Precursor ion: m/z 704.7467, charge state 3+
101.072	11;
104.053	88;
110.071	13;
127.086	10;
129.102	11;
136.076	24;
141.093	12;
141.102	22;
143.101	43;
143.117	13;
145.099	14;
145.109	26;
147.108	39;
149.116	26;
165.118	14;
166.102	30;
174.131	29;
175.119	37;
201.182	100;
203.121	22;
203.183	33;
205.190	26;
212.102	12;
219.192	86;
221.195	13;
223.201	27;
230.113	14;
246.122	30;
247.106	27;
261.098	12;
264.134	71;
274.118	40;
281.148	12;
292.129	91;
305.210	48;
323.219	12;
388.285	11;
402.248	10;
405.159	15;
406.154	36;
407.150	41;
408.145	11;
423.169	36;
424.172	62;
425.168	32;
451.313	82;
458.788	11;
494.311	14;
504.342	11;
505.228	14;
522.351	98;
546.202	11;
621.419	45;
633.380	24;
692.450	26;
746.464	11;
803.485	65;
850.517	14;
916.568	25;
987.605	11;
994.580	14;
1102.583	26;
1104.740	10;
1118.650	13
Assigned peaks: 451.313 -> y(1), 522.351 -> y(2), 621.419 -> y(3), 692.450 -> y(4), 850.517 -> y(6), 994.580 -> y(8), 504.342 -> b(2), 633.380 -> b(3), 746.464 -> b(4), 803.485 -> b(5), 402.248 -> b(5)^2, 916.568 -> b(6), 458.788 -> b(6)^2, 987.605 -> b(7), 494.311 -> b(7)^2, 1118.650 -> b(8), 212.102 -> int GTA-18, 230.113 -> int GTA, 104.053 -> imm. M, 305.210 -> cleaved tag
Peptide: K[iTRAQ8plex]AEIGIAMGSGTAVAK[iTRAQ8plex] (near certain, 98%)
Chemical formula: C78[13C]14H162N24[15N]2O27S | Calculated mass: 2111.2234 Da | Error: -2.4 ppm | Observed mass: 2111.218 Da | Residues whose order the peaks leave open: K1-A2, G9-S10, G11-T12

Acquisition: Digestion protease: trypsin. Analysis was carried out on Q Exactive.